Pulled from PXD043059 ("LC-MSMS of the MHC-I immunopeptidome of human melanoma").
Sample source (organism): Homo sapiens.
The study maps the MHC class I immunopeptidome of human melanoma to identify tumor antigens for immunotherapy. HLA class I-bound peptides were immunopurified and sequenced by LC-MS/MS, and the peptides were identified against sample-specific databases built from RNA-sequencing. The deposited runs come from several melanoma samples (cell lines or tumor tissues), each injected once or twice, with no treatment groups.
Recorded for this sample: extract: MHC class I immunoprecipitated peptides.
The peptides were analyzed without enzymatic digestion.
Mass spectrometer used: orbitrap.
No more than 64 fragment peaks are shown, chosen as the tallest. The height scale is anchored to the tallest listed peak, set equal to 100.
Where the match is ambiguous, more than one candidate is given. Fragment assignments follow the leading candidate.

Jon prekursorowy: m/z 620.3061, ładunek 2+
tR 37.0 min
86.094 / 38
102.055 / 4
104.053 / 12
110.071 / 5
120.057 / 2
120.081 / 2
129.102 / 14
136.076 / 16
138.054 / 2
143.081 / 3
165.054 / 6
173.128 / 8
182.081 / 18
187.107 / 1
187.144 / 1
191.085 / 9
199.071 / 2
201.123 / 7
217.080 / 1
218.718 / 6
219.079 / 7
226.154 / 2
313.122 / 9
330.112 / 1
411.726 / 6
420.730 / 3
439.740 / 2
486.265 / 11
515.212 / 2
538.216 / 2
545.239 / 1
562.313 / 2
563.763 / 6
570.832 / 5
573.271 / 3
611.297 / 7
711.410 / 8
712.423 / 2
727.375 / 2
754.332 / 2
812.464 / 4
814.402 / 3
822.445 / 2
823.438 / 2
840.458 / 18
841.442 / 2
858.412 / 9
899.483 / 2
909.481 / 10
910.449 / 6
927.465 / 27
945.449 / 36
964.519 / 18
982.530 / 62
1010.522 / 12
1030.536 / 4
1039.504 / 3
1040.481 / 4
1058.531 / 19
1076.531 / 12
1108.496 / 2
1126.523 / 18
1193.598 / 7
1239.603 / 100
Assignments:
182.081: y1
313.122: y2
910.449: y7
1126.523: y9
563.763: y9++
201.123: b2
486.265: b4
711.410: b6
840.458: b7
420.730: b7++
1058.531: b9
1108.496: y9-H2O
822.445: b7-H2O
823.438: b7-NH3
411.726: b7-H2O++
909.481: b8-H2O
173.128: a2
812.464: a7
1030.536: a9
611.297: parent-H2O++
1239.603: parent
573.271: internal-PKESM
86.094: imm. L/I
102.055: imm. E
104.053: imm. M
136.076: imm. Y
Putative peptide: ISERPKESMY
Confidence: 0.99
Could also be: nothing close
Modifications: none
Chemical formula: C53H86N14O18S
Error: +0.9 ppm
Backbone bonds with an ion: 8 of 9
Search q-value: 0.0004
Neutral mass: 1238.598 Da
Stretches of unproven order: P5-K6